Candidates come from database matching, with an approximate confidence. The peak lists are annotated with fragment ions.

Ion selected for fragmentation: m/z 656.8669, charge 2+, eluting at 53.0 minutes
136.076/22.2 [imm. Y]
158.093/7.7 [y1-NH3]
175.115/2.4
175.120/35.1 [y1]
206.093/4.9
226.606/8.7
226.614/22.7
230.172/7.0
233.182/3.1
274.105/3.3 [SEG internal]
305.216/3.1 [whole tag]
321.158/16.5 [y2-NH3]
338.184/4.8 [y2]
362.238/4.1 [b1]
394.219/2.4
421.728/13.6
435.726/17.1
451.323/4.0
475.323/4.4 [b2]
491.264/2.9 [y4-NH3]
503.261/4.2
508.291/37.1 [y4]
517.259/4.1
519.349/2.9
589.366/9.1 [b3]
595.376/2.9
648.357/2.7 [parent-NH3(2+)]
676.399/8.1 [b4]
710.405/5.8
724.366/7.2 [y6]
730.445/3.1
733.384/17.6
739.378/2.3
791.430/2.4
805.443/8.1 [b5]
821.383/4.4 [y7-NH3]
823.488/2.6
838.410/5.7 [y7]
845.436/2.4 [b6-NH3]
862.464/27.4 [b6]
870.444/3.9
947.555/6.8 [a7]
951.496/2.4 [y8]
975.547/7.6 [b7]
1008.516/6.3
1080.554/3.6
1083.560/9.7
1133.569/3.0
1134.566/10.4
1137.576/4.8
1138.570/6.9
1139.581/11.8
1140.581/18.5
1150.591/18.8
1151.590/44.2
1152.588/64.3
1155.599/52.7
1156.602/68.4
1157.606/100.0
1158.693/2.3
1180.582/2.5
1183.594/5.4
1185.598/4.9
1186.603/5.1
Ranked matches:
- (tmtpro)-GLNSEGLYR (99%)
Molecular formula: C51[13C]7H94N14[15N]2O18
Calculated mass: 1311.7108 Da
Error: +6.5 ppm
Cleavages seen: 8 of 8
Taxon: Mus musculus
Precursor neutral mass: 1311.719 Da
Residues the ladder does not order: none

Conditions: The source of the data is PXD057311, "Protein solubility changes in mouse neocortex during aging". Source organism: Mus musculus. Conditions of this sample: run type: fraction series; material: neocortex; fraction: basic pH fraction 64. The proteins underwent trypsin digestion. Fragmentation: HCD; instrument: Orbitrap Exploris 480.